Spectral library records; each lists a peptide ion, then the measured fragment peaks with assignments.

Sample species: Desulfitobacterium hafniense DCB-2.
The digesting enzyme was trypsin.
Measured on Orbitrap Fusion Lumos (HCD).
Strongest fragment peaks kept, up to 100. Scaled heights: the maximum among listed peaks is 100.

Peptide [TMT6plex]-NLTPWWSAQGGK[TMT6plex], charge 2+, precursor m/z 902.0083
100.10	3	?
106.43	1	?
106.48	2	?
109.48	1	?
118.21	2	?
125.07	4	?
144.08	2	?
152.16	2	?
159.09	11	Imm-W
167.65	2	?
173.15	5	?
173.62	2	?
176.16	7	?
178.25	21	?
183.43	3	?
185.61	3	?
186.15	3	?
188.16	9	?
192.88	2	?
199.63	2	?
202.87	2	?
214.10	4	?
229.17	3	?
230.17	100	intact tag
256.15	17	int. PW-CO
273.21	5	?
279.89	3	?
284.14	26	int. PW
298.96	3	?
303.63	3	?
311.21	3	?
312.68	3	?
313.25	3	?
315.26	6	?
316.22	17	a1
325.80	3	?
332.22	3	?
341.16	3	?
343.26	5	?
344.22	84	b1
376.28	15	y1
428.20	3	?
429.31	40	a2
433.30	17	y2
434.74	3	?
443.23	3	?
451.77	3	?
456.72	3	?
457.30	74	b2
470.22	4	int. PWW
490.32	34	y3
513.33	3	?
514.32	23	?
514.36	6	?
530.35	19	a3
540.34	14	b3-H2O
541.32	4	b3-NH3
547.28	3	?
557.25	4	int. PWWS
558.35	74	b3
579.74	3	?
595.66	3	?
600.30	3	?
601.35	8	y4-NH3
610.28	3	?
618.38	22	y4
684.31	3	?
689.42	25	y5
702.71	3	?
752.44	5	?
758.44	6	y6-H2O
776.45	52	y6
776.50	3	?
797.46	3	?
804.40	3	?
813.49	14	a5
815.53	3	?
841.48	18	b5
873.95	3	?
944.52	3	y7-H2O
945.51	5	y7-NH3
962.53	38	y7
999.57	10	a6
1016.50	3	?
1027.56	6	b6
1077.65	3	?
1091.54	3	?
1114.59	10	b7
1148.61	8	y8
1185.63	3	b8
1227.66	4	y9-H2O
1245.66	61	y9
1346.71	10	y10
1505.88	4	?
1644.87	6	?
Confidence in the match: 99%

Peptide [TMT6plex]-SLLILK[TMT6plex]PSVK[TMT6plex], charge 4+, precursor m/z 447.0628
157.10	6	int. PS-CO
167.08	3	int. PS-H2O
173.15	1	?
176.16	2	?
185.09	6	int. PS
186.15	2	?
188.16	5	?
199.18	4	int. LL-CO
227.18	2	int. LL
229.17	3	?
230.17	100	intact tag
248.18	1	?
266.15	1	?
289.21	4	a1
299.19	1	?
313.25	5	?
317.21	23	b1
330.22	8	y4(2+)
330.27	5	?
331.26	1	?
359.25	2	y1-NH3
376.28	30	y1
386.26	35	?
402.30	16	a2
412.28	4	b2-H2O
429.29	1	?
429.31	2	?
430.29	69	b2
443.36	2	int. LK[TMT6plex]-CO
454.33	2	?
455.32	2	int. K[TMT6plex]P
471.32	1	?
471.35	17	int. LK[TMT6plex]
475.35	20	y2
499.35	4	?
501.31	1	?
502.31	1	?
508.85	18	y5(2+)
515.38	12	a3
542.37	2	?
543.38	95	b3
549.91	9	?
556.44	2	?
562.38	35	y3
563.91	17	b6(2+)
565.39	13	y6(2+)
572.37	4	?
584.44	7	int. ILK[TMT6plex]
621.94	2	y7(2+)
628.46	4	a4
641.42	3	y4-H2O
656.46	37	b4
658.43	1	?
659.43	56	y4
681.46	2	?
769.55	4	b5
786.57	3	?
858.57	3	?
859.57	4	?
862.58	1	?
969.68	1	?
971.66	1	?
972.66	2	?
Confidence in the match: 99%

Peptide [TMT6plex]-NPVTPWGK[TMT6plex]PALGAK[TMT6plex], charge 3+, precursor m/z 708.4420
141.10	2	int. PA-CO
157.06	2	?
158.14	1	?
159.09	2	Imm-W
159.13	2	?
169.10	4	int. PA
169.13	9	int. PV-CO
171.11	1	int. LG
173.15	4	?
175.16	3	?
176.16	9	?
176.17	1	?
186.09	2	?
186.15	3	?
187.09	1	?
188.16	10	?
197.13	8	int. PV
201.12	2	int. VT
229.17	2	?
230.17	100	intact tag
254.15	1	?
256.15	4	int. PW-CO
280.17	3	int. PVT-H2O
284.14	5	int. PW
298.18	6	int. PVT
299.19	3	?
300.23	1	?
313.25	5	?
316.22	23	a1
341.16	2	int. PWG
344.22	60	b1
358.19	4	?
376.28	14	y1
387.30	1	int. GK[TMT6plex]-CO
415.29	4	int. GK[TMT6plex]
441.27	14	b2
447.32	6	y2
459.24	1	?
504.34	24	y3
512.34	12	a3
523.31	2	b3-NH3
540.34	21	b3
541.30	1	?
571.89	3	y7(2+)
597.36	5	?
597.40	2	?
600.40	5	y8(2+)
601.37	2	int. WGK[TMT6plex]
613.39	4	a4
617.42	13	y4
623.38	3	b4-H2O
627.39	3	?
628.39	4	?
631.40	2	?
641.39	22	b4
655.36	1	?
655.91	5	?
663.41	1	?
669.91	7	b8(2+)
670.43	5	?
688.46	6	y5
693.44	3	y9(2+)
696.47	1	?
698.43	12	int. PWGK[TMT6plex]
739.95	1	?
740.46	1	?
741.97	15	y10(2+)
753.95	1	b10(2+)
754.45	2	b10(2+) M+1
767.50	2	?
770.48	1	?
770.98	2	?
771.48	3	?
785.52	52	y6
792.49	4	y11(2+)
793.00	5	y11(2+) M+1
799.47	4	?
866.52	2	int. PWGK[TMT6plex]PA
890.56	5	y13(2+)
891.06	6	y13(2+) M+1
896.53	2	a6
924.52	2	b6
967.60	2	?
979.60	2	?
981.54	2	b7
983.10	2	?
983.60	5	?
985.65	1	?
995.60	5	?
998.57	3	?
1041.67	2	?
1042.67	3	?
1181.68	2	?
1199.80	3	y8
1324.81	3	?
1325.81	7	?
1426.85	2	?
1482.93	3	y10
1483.94	3	y10 M+1
1622.98	2	?
Confidence in the match: 99%

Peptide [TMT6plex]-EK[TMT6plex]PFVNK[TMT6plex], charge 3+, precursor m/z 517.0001
155.13	3	?
156.12	2	?
157.13	2	?
158.13	3	?
158.14	3	?
159.14	3	?
173.15	4	?
175.16	4	?
176.16	4	?
176.17	3	?
186.15	5	?
188.16	8	?
188.17	2	?
217.14	7	?
218.15	2	?
220.15	2	?
222.16	2	?
230.17	100	intact tag
245.13	7	?
248.18	2	?
313.25	5	?
330.27	1	?
331.22	14	a1
332.20	2	?
336.20	3	?
344.20	2	int. PFV
344.75	33	?
358.74	21	b2(2+)
359.22	26	b1
376.24	8	?
376.28	16	y1
404.26	1	?
407.27	3	b3(2+)
417.26	1	y5(2+)
431.25	2	?
432.25	4	?
466.81	15	?
473.30	4	y2-NH3
480.81	12	b4(2+)
481.31	13	b4(2+) M+1
487.31	3	?
490.33	30	y2
511.33	2	precursor-NH3(3+)
511.66	3	precursor-NH3(3+) M+1
530.34	6	b5(2+)
530.84	7	b5(2+) M+1
532.36	3	?
534.36	3	?
558.36	6	?
559.35	9	?
562.36	8	?
587.36	4	b6(2+)
587.86	8	?
589.39	14	y3
595.89	9	y6(2+)
596.37	4	?
596.40	10	y6(2+) M+1
596.87	7	?
660.42	5	?
660.92	8	?
675.39	2	?
676.39	3	?
679.40	2	?
687.43	2	?
687.93	6	?
688.48	2	a2
695.94	16	?
696.44	47	?
696.94	69	?
716.48	5	b2
736.46	6	y4
775.48	1	?
803.48	2	?
804.48	2	?
806.48	2	?
833.52	27	y5
902.55	3	?
903.55	3	?
905.55	2	?
932.61	1	a4
933.61	2	?
960.60	2	b4
961.61	2	b4 M+1
1016.59	2	?
1017.59	2	?
1032.67	2	?
1033.66	3	?
1060.68	2	?
1162.70	2	?
1163.70	2	?
1192.73	1	?
1216.71	2	?
1217.71	2	?
1223.73	1	?
1232.74	4	?
1233.74	7	?
1234.74	11	?
1236.74	9	?
1238.75	5	?
1240.75	7	?
Confidence in the match: 99%

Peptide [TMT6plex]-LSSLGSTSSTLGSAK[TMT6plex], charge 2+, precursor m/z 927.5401
171.08	1	?
173.15	4	?
175.16	3	?
176.16	4	?
178.25	5	?
186.15	5	?
188.16	7	?
188.17	1	?
218.15	1	?
229.17	2	?
229.19	2	?
230.17	100	intact tag
230.18	5	?
258.11	2	?
258.15	2	int. SLG
315.26	26	a1
341.18	2	?
343.26	30	b1
376.28	30	y1
402.29	6	a2
410.21	2	?
412.28	2	b2-H2O
428.22	1	?
430.29	27	b2
447.32	19	y2
487.31	3	?
489.33	14	a3
497.24	2	?
499.31	9	b3-H2O
515.25	2	?
516.34	2	y3-H2O
517.32	38	b3
534.35	15	y3
573.36	2	y4-H2O
584.40	2	?
591.37	38	y4
598.29	2	?
602.41	15	a4
612.40	5	b4-H2O
630.41	20	b4
687.43	20	b5
704.46	20	y5
746.47	8	a6
756.45	4	b6-H2O
774.46	18	b6
787.49	2	y6-H2O
805.50	13	y6
831.48	2	?
847.51	6	a7
857.50	5	b7-H2O
874.52	2	y7-H2O
875.51	11	b7
892.54	13	y7
905.53	2	?
909.53	2	?
912.53	2	?
918.53	8	precursor-H2O(2+)
934.55	5	a8
944.53	5	b8-H2O
961.56	2	y8-H2O
962.54	11	b8
979.57	15	y8
1021.58	5	a9
1031.56	7	b9-H2O
1049.57	12	b9
1062.61	2	y9-H2O
1080.62	10	y9
1088.59	2	?
1106.60	4	?
1114.60	2	?
1122.63	7	a10
1132.61	10	b10-H2O
1149.64	2	y10-H2O
1150.62	14	b10
1167.65	8	y10
1206.66	3	y11-H2O
1219.68	1	?
1224.67	20	y11
1235.71	3	a11
1245.70	4	b11-H2O
1263.71	7	b11
1320.73	8	b12
1337.76	6	y12
1379.77	3	a13
1389.75	3	b13-H2O
1407.76	7	b13
1424.79	6	y13
1460.79	2	b14-H2O
1478.80	4	b14
1493.81	2	y14-H2O
1496.81	2	?
1511.82	11	y14
1624.91	4	?
1677.93	2	?
1678.93	3	?
1680.94	2	?
1695.94	9	?
1696.94	12	?
1698.95	7	?
1699.95	9	?
Confidence in the match: 99%